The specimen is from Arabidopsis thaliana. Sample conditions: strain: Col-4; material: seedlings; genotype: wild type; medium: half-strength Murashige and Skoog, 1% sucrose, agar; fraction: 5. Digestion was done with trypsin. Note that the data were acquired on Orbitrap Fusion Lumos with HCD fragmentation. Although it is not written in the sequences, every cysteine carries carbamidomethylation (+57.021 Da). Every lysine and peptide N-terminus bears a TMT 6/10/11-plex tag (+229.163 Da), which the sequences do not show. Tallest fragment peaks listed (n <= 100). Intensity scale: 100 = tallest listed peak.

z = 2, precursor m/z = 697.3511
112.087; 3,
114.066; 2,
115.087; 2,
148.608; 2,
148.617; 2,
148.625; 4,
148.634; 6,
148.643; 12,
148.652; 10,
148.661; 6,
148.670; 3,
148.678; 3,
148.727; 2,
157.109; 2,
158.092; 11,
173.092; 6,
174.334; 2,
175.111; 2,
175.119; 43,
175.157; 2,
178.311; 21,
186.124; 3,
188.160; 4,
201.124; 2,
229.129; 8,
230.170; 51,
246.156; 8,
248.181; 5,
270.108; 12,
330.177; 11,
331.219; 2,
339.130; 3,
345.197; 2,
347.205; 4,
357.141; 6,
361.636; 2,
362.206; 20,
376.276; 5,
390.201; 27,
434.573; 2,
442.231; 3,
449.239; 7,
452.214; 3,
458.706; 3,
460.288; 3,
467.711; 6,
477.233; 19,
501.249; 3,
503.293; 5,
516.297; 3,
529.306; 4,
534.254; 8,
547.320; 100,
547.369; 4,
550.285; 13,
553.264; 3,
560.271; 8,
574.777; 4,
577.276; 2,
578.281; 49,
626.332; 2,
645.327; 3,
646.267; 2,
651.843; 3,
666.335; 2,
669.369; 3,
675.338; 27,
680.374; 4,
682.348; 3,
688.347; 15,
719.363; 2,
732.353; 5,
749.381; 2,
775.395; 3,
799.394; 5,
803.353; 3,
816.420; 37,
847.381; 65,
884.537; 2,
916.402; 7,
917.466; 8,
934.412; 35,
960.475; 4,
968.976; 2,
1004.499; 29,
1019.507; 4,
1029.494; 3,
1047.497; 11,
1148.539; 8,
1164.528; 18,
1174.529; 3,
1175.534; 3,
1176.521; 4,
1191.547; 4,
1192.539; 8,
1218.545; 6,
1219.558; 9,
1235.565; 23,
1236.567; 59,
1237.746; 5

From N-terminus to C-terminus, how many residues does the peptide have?
11 amino acid residues.

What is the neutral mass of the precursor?
Multiplying (m/z − 1.00728) by 2 gives a neutral mass of 1392.688 Da.

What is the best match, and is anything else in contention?
CSTPGDSLTAR [confident, 99%]

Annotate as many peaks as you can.
112.087: R-NH3 immonium
157.109: y1-H2O
158.092: y1-NH3
173.092: internal TA
175.119: y1
201.124: internal SL
229.129: y2-NH3
230.170: intact tag
246.156: y2
270.108: internal PGD
330.177: y3-NH3
347.205: y3
357.141: internal PGDS
362.206: a1
390.201: b1
449.239: a2
460.288: y4
477.233: b2
529.306: y5-H2O
547.320: y5
550.285: a3
560.271: b3-H2O
578.281: b3
675.338: b4
688.347: precursor-H2O(2+)
719.363: y7
732.353: b5
799.394: y8-NH3
816.420: y8
847.381: b6
916.402: b7-H2O
917.466: y9
934.412: b7
1004.499: y10
1019.507: a8
1029.494: b8-H2O
1047.497: b8
1148.539: b9

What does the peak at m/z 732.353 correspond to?
m/z 732.353 corresponds to b5, i.e. the first 5 residues (CSTPG), charge 1+.

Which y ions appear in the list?
y1, y2, y3, y4, y5, y7, y8, y9 and y10.